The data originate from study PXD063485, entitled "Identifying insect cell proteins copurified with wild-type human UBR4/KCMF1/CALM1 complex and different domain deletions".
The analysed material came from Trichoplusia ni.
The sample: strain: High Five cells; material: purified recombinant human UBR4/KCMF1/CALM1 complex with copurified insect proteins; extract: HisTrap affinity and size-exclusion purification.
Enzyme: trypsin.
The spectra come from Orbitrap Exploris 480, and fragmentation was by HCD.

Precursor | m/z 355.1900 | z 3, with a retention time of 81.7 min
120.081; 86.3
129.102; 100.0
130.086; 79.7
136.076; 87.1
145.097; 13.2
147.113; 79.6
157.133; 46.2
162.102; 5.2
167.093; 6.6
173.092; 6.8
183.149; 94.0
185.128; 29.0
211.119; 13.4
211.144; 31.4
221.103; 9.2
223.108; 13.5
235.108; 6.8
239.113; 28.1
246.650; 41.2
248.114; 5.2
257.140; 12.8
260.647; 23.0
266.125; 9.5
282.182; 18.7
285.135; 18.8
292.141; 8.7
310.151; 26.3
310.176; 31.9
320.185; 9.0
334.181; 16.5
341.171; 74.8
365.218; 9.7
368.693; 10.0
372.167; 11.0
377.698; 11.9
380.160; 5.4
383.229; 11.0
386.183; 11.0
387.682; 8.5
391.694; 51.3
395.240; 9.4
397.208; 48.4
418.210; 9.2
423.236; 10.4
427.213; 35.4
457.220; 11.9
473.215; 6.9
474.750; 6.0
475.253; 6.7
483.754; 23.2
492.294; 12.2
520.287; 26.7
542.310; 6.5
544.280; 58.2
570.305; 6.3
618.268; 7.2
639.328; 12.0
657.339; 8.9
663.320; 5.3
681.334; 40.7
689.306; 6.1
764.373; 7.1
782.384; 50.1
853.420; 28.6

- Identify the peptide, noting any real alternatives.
  1. PLATHFSYK, very strong

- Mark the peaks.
  147.113 [y1] | 310.176 [y2] | 397.208 [y3] | 544.280 [y4] | 681.334 [y5] | 341.171 [y5^2+] | 782.384 [y6] | 391.694 [y6^2+] | 853.420 [y7] | 427.213 [y7^2+] | 483.754 [y8^2+] | 211.144 [b2] | 282.182 [b3] | 383.229 [b4] | 520.287 [b5] | 260.647 [b5^2+] | 334.181 [b6^2+] | 377.698 [b7^2+] | 129.102 [y1-H2O] | 130.086 [y1-NH3] | 663.320 [y5-H2O] | 764.373 [y6-H2O] | 418.210 [y7-H2O^2+] | 474.750 [y8-H2O^2+] | 365.218 [b4-H2O] | 368.693 [b7-H2O^2+] | 183.149 [a2] | 492.294 [a5] | 145.097 [int AT-CO] | 157.133 [int LA-CO] | 173.092 [int AT] | 185.128 [int LA] | 211.119 [int TH-CO] | 221.103 [int TH-H2O] | 235.108 [int FS] | 239.113 [int TH] | 257.140 [int HF-CO] | 285.135 [int HF] | 292.141 [int ATH-H2O] | 310.151 [int ATH] | 372.167 [int HFS] | 386.183 [int THF] | 423.236 [int LATH] | 457.220 [int ATHF] | 473.215 [int THFS] | 120.081 [imm(F)] | 136.076 [imm(Y)] | 475.253 [y8-H2O^2+ 13C]

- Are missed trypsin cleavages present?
  Missed cleavages: none.

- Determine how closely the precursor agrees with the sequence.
  The m/z calculates to 355.1906, so the error is -1.6 ppm.

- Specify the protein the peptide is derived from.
  Single-stranded DNA-binding protein, mitochondrial (LOC113508427, A0A7E5X262), residues 63 to 71.

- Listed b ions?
  b2, b3, b4, b5, b6 and b7.